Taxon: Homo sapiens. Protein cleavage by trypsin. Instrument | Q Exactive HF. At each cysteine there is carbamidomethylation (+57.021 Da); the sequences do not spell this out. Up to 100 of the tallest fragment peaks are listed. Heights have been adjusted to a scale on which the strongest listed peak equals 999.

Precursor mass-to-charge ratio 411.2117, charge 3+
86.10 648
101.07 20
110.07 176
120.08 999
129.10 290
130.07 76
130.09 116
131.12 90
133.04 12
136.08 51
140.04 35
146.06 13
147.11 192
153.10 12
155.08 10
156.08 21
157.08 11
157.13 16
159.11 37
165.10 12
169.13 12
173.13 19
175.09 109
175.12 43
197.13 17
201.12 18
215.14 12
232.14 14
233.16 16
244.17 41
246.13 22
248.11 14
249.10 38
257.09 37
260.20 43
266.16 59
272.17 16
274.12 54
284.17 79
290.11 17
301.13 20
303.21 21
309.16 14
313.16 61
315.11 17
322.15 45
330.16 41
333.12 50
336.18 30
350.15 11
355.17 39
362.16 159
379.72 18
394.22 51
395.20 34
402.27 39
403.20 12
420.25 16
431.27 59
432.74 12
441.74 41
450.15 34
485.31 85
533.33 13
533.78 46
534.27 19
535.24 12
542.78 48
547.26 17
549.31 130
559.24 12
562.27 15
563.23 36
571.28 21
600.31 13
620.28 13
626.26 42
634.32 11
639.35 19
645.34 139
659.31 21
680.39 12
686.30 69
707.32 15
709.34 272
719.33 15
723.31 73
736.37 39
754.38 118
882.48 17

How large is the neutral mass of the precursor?
1230.613 Da, calculated as (m/z − 1.00728) × 3.

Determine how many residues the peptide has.
9 amino acid residues.

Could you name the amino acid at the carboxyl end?
Lysine (K).

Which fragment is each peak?
147.11: y1 +K; 284.17: y2 +H; 639.35: y5 +NLQ; 754.38: y6 +D; 882.48: y7 +K; 441.74: y7^2; 542.78: y8^2 +W(+15.99); 350.15: b2 +FW(+15.99); 707.32: b5 +KDN; 129.10: y1-18; 130.09: y1-17; 266.16: y2-18; 394.22: y3-18; 395.20: y3-17; 736.37: y6-18; 432.74: y7-18^2; 533.78: y8-18^2; 534.27: y8-17^2; 322.15: a2; 86.10: imm L/I; 101.07: imm Q; 110.07: imm H; 120.08: imm F

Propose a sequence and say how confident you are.
FW(+15.99)KDNLQHK
Assignment confidence: high, 90%

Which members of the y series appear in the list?
y1, y2, y5, y6, y7 and y8.